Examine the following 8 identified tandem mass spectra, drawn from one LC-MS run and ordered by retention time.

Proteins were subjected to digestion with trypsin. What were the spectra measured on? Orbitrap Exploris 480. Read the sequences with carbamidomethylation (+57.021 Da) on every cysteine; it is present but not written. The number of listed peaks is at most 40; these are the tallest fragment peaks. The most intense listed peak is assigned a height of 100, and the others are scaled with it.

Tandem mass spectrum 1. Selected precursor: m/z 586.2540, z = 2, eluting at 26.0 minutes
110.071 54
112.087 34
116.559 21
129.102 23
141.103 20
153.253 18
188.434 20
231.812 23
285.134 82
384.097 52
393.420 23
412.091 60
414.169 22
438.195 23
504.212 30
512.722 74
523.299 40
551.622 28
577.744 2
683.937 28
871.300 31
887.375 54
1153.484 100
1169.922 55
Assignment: FHDKEEHTE - 0.90
Explained intensity: 32%; Bonds covered: 2 of 8
Fragment assignments:
110.071 54 immonium H
112.087 34 unknown
116.559 21 unknown
129.102 23 unknown
141.103 20 unknown
153.253 18 unknown
188.434 20 unknown
231.812 23 unknown
285.134 82 b2
384.097 52 unknown
393.420 23 unknown
412.091 60 unknown
414.169 22 unknown
438.195 23 unknown
504.212 30 b8-17(2+)
512.722 74 b8(2+)
523.299 40 unknown
551.622 28 unknown
577.744 2 prec-17(2+)
683.937 28 unknown
871.300 31 unknown
887.375 54 y7
1153.484 100 unknown
1169.922 55 unknown

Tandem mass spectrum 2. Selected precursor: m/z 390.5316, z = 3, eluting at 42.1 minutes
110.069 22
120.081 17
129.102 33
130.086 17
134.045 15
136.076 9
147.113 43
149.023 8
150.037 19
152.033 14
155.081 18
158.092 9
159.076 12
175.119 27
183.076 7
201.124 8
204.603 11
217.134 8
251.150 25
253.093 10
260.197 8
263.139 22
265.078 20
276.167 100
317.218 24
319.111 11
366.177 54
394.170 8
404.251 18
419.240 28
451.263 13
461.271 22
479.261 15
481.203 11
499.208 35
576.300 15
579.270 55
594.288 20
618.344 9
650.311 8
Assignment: IHDLDDGSGLK - 0.99
Explained intensity: 41%; Bonds covered: 9 of 10
Fragment assignments:
110.069 22 immonium H
120.081 17 unknown
129.102 33 y1-18
130.086 17 y1-17
134.045 15 unknown
136.076 9 unknown
147.113 43 y1
149.023 8 unknown
150.037 19 unknown
152.033 14 unknown
155.081 18 unknown
158.092 9 unknown
159.076 12 unknown
175.119 27 unknown
183.076 7 unknown
201.124 8 unknown
204.603 11 unknown
217.134 8 unknown
251.150 25 b2
253.093 10 unknown
260.197 8 y2
263.139 22 unknown
265.078 20 unknown
276.167 100 unknown
317.218 24 y3
319.111 11 unknown
366.177 54 b3
394.170 8 unknown
404.251 18 y4
419.240 28 unknown
451.263 13 a4
461.271 22 y5
479.261 15 b4
481.203 11 HDLD internal
499.208 35 unknown
576.300 15 y6
579.270 55 unknown
594.288 20 b5
618.344 9 unknown
650.311 8 unknown

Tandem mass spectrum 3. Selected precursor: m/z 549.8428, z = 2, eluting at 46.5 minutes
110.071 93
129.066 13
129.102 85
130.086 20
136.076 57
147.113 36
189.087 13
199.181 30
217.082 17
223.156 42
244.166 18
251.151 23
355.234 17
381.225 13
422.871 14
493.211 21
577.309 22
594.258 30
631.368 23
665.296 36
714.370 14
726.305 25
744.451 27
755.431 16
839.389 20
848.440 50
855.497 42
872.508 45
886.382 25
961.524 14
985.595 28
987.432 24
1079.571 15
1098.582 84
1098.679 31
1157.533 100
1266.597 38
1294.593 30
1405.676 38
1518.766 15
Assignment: LLQILHHPK - 0.99
Explained intensity: 36%; Bonds covered: 7 of 8
Fragment assignments:
110.071 93 immonium H
129.066 13 unknown
129.102 85 y1-18
130.086 20 y1-17
136.076 57 unknown
147.113 36 y1
189.087 13 unknown
199.181 30 a2
217.082 17 unknown
223.156 42 unknown
244.166 18 y2
251.151 23 unknown
355.234 17 b3
381.225 13 y3
422.871 14 unknown
493.211 21 unknown
577.309 22 unknown
594.258 30 unknown
631.368 23 y5
665.296 36 unknown
714.370 14 unknown
726.305 25 unknown
744.451 27 y6
755.431 16 unknown
839.389 20 unknown
848.440 50 unknown
855.497 42 unknown
872.508 45 y7
886.382 25 unknown
961.524 14 unknown
985.595 28 y8
987.432 24 unknown
1079.571 15 unknown
1098.582 84 unknown
1098.679 31 prec
1157.533 100 unknown
1266.597 38 unknown
1294.593 30 unknown
1405.676 38 unknown
1518.766 15 unknown

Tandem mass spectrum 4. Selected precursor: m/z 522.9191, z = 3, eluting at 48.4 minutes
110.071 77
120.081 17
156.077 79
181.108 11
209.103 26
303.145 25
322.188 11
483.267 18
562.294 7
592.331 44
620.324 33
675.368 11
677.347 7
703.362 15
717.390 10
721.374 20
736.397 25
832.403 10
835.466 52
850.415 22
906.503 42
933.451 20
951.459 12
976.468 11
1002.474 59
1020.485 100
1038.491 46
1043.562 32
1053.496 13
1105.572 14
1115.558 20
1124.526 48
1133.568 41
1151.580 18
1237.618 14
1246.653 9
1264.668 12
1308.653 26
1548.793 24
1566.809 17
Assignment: EEAIALRDDYESR - 0.90
Explained intensity: 9%; Bonds covered: 4 of 12
Fragment assignments:
110.071 77 unknown
120.081 17 unknown
156.077 79 unknown
181.108 11 unknown
209.103 26 unknown
303.145 25 unknown
322.188 11 unknown
483.267 18 unknown
562.294 7 unknown
592.331 44 unknown
620.324 33 unknown
675.368 11 unknown
677.347 7 unknown
703.362 15 unknown
717.390 10 unknown
721.374 20 unknown
736.397 25 unknown
832.403 10 unknown
835.466 52 unknown
850.415 22 unknown
906.503 42 unknown
933.451 20 unknown
951.459 12 unknown
976.468 11 unknown
1002.474 59 unknown
1020.485 100 unknown
1038.491 46 unknown
1043.562 32 unknown
1053.496 13 y8
1105.572 14 unknown
1115.558 20 unknown
1124.526 48 y9
1133.568 41 unknown
1151.580 18 unknown
1237.618 14 y10
1246.653 9 unknown
1264.668 12 unknown
1308.653 26 y11
1548.793 24 unknown
1566.809 17 unknown

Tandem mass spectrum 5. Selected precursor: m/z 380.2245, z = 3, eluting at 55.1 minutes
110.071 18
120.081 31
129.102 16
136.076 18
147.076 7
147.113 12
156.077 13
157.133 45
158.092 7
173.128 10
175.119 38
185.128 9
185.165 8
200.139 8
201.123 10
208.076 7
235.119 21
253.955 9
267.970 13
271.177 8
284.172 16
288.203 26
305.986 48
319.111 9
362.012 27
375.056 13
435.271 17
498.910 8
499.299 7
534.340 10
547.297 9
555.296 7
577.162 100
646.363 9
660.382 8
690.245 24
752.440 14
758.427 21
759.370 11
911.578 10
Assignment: SSLVNQILHK - 0.90
Explained intensity: 12%; Bonds covered: 3 of 9
Fragment assignments:
110.071 18 immonium H
120.081 31 unknown
129.102 16 y1-18
136.076 18 unknown
147.076 7 a2
147.113 12 y1
156.077 13 unknown
157.133 45 unknown
158.092 7 unknown
173.128 10 unknown
175.119 38 unknown
185.128 9 unknown
185.165 8 unknown
200.139 8 unknown
201.123 10 unknown
208.076 7 unknown
235.119 21 unknown
253.955 9 unknown
267.970 13 unknown
271.177 8 unknown
284.172 16 y2
288.203 26 unknown
305.986 48 unknown
319.111 9 unknown
362.012 27 unknown
375.056 13 unknown
435.271 17 unknown
498.910 8 unknown
499.299 7 unknown
534.340 10 unknown
547.297 9 unknown
555.296 7 unknown
577.162 100 unknown
646.363 9 unknown
660.382 8 unknown
690.245 24 unknown
752.440 14 y6
758.427 21 unknown
759.370 11 unknown
911.578 10 unknown

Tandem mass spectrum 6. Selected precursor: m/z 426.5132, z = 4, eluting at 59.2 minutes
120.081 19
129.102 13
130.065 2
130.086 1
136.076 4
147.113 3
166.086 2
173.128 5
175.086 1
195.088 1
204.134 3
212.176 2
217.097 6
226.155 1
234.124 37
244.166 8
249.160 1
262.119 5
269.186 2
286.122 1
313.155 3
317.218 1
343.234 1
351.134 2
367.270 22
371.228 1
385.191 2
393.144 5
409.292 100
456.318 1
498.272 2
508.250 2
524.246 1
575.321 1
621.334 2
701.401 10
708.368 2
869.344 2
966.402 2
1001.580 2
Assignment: IKLTVFTAKPGMVIGK - 0.90
Explained intensity: 19%; Bonds covered: 6 of 15
Fragment assignments:
120.081 19 immonium F
129.102 13 y1-18
130.065 2 unknown
130.086 1 y1-17
136.076 4 unknown
147.113 3 y1
166.086 2 unknown
173.128 5 unknown
175.086 1 unknown
195.088 1 unknown
204.134 3 y2
212.176 2 unknown
217.097 6 unknown
226.155 1 unknown
234.124 37 unknown
244.166 8 unknown
249.160 1 unknown
262.119 5 unknown
269.186 2 unknown
286.122 1 unknown
313.155 3 unknown
317.218 1 y3
343.234 1 unknown
351.134 2 unknown
367.270 22 unknown
371.228 1 unknown
385.191 2 unknown
393.144 5 unknown
409.292 100 unknown
456.318 1 b4
498.272 2 unknown
508.250 2 unknown
524.246 1 unknown
575.321 1 unknown
621.334 2 unknown
701.401 10 y7
708.368 2 unknown
869.344 2 unknown
966.402 2 unknown
1001.580 2 y10

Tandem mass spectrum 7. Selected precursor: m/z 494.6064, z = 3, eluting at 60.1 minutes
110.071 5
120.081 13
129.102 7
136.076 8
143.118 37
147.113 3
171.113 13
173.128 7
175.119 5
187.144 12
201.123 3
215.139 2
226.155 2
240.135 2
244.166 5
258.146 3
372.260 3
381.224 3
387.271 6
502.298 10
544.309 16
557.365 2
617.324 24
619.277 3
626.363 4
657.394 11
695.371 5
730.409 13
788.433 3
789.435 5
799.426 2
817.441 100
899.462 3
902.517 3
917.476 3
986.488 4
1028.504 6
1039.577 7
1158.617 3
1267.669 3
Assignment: TIPMHLIEEASIK - 0.90
Explained intensity: 13%; Bonds covered: 5 of 12
Fragment assignments:
110.071 5 immonium H
120.081 13 unknown
129.102 7 y1-18
136.076 8 unknown
143.118 37 unknown
147.113 3 y1
171.113 13 unknown
173.128 7 unknown
175.119 5 unknown
187.144 12 a2
201.123 3 y4-17(2+)
215.139 2 b2
226.155 2 unknown
240.135 2 unknown
244.166 5 unknown
258.146 3 unknown
372.260 3 unknown
381.224 3 unknown
387.271 6 unknown
502.298 10 unknown
544.309 16 unknown
557.365 2 unknown
617.324 24 unknown
619.277 3 unknown
626.363 4 unknown
657.394 11 unknown
695.371 5 unknown
730.409 13 unknown
788.433 3 unknown
789.435 5 y7
799.426 2 unknown
817.441 100 unknown
899.462 3 unknown
902.517 3 y8
917.476 3 unknown
986.488 4 unknown
1028.504 6 unknown
1039.577 7 y9
1158.617 3 unknown
1267.669 3 y11

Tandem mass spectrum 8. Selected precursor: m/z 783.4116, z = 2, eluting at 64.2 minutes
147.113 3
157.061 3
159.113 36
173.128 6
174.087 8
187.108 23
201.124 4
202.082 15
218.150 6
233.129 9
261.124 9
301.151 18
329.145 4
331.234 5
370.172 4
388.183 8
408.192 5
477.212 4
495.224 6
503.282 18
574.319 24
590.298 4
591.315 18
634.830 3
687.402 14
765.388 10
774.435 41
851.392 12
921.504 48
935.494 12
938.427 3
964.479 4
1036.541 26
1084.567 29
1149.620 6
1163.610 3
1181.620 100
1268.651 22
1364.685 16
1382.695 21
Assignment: SISEITGIYLGEGAR - 0.90
Explained intensity: 10%; Bonds covered: 5 of 14
Fragment assignments:
147.113 3 unknown
157.061 3 unknown
159.113 36 unknown
173.128 6 a2
174.087 8 unknown
187.108 23 unknown
201.124 4 b2
202.082 15 unknown
218.150 6 unknown
233.129 9 unknown
261.124 9 unknown
301.151 18 unknown
329.145 4 unknown
331.234 5 unknown
370.172 4 unknown
388.183 8 unknown
408.192 5 unknown
477.212 4 unknown
495.224 6 unknown
503.282 18 unknown
574.319 24 unknown
590.298 4 unknown
591.315 18 unknown
634.830 3 unknown
687.402 14 unknown
765.388 10 y7
774.435 41 unknown
851.392 12 unknown
921.504 48 unknown
935.494 12 y9
938.427 3 unknown
964.479 4 unknown
1036.541 26 y10
1084.567 29 unknown
1149.620 6 y11
1163.610 3 unknown
1181.620 100 unknown
1268.651 22 unknown
1364.685 16 unknown
1382.695 21 unknown